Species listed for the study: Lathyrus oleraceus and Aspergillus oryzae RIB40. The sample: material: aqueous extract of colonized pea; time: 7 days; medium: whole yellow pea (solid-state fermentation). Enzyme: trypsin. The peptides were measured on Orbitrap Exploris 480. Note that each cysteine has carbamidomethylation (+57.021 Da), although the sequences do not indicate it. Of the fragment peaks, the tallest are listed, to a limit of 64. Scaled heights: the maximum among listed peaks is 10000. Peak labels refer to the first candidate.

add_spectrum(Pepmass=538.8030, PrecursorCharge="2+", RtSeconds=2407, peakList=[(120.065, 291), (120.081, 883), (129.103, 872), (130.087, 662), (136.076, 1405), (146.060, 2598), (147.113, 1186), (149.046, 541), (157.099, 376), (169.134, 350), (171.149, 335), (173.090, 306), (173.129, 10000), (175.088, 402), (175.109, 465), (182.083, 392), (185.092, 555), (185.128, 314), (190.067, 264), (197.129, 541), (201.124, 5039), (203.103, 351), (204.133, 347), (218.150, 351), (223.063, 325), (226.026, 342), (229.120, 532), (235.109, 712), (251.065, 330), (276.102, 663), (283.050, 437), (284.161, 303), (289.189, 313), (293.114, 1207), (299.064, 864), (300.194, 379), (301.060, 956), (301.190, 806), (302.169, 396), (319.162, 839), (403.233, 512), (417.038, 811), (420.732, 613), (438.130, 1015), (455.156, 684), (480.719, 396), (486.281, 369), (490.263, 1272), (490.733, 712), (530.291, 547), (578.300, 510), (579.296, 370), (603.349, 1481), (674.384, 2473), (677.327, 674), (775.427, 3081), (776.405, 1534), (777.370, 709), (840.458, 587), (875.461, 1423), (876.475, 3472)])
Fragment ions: 147.11 = y1 +K, 218.15 = y2 +A, 289.19 = y3 +A, 403.23 = y4 +N, 490.26 = y5 +S, 603.35 = y6 +L, 775.43 = y8 +TA, 876.48 = y9 +T, 201.12 = b2 +SL, 302.17 = b3 +T, 674.38 = b7, 129.10 = y1-H2O, 130.09 = y1-NH3, 486.28 = y10-H2O^2, 284.16 = b3-H2O, 173.13 = a2, 530.29 = precursor-NH3^2, 175.11 = int. TT-CO, 185.09 = int. TT-H2O, 185.13 = int. AL, 203.10 = int. TT
Peptide candidates:
1. SLTTALSNAAK - confident, 99%
Calculated monoisotopic mass: 1075.5873 Da; Explained intensity: 55%; Cleavages seen: 8 of 10; Organism: Aspergillus oryzae; Measured neutral mass: 1075.591 Da